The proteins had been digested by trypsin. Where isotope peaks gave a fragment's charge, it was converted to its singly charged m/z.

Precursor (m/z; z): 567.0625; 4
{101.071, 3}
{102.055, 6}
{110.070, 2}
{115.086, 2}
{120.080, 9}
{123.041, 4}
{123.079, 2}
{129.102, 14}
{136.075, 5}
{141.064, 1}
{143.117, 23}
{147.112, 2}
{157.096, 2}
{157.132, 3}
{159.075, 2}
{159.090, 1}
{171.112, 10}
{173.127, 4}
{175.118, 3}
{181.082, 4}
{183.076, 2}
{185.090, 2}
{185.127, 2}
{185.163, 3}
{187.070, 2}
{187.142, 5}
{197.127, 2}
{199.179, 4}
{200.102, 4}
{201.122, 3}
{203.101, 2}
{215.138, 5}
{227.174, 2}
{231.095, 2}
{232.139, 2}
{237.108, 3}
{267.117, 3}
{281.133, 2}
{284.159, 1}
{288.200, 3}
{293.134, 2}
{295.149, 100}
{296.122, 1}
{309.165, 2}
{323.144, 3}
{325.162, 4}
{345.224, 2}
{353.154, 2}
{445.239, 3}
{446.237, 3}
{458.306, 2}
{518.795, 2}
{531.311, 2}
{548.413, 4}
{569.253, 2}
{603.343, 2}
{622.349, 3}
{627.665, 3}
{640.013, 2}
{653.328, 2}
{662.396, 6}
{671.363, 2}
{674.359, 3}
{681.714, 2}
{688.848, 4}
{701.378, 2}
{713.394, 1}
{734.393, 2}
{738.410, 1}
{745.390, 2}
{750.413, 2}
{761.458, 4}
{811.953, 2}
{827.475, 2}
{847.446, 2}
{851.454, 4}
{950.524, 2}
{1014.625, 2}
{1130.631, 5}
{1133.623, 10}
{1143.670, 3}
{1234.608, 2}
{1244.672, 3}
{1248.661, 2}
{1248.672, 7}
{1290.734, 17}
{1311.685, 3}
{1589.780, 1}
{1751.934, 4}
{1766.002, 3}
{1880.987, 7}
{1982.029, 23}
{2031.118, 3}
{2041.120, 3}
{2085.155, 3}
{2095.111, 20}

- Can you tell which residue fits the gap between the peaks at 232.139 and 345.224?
  The residue matching the gap of 113.085 is leucine or isoleucine (L/I), residue mass 113.084.

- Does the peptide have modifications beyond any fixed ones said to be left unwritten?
  Yes, as follows: oxidation on M13.

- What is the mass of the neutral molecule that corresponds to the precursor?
  The expression (m/z − 1.00728) × 4 evaluates to 2264.221 Da.

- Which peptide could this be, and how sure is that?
  AVITEEFKVPDKM[Oxidation]VGFIIGR (99%)

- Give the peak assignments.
  imm(E) 102.055
imm(F) 120.080
a2 143.117
b2 171.112
y1 175.118
y2 232.139
y3 345.224
y8-NH3^2 446.237
y4 458.306
y9^2 518.795
y16^3 627.665
y6 662.396
y13^2 738.410
y7 761.458
y14^2 811.953
y10-H2O 1133.623
y11 1248.672
y15 1751.934
y16 1880.987
y17 1982.029
y18-CH4SO 2031.118
y18 2095.111

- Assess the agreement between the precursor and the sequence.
  Theoretical m/z 567.0632; mass error -1.3 ppm.

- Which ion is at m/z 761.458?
  You are looking at y7 at m/z 761.458, which corresponds to the last 7 residues (VGFIIGR), charge 1+.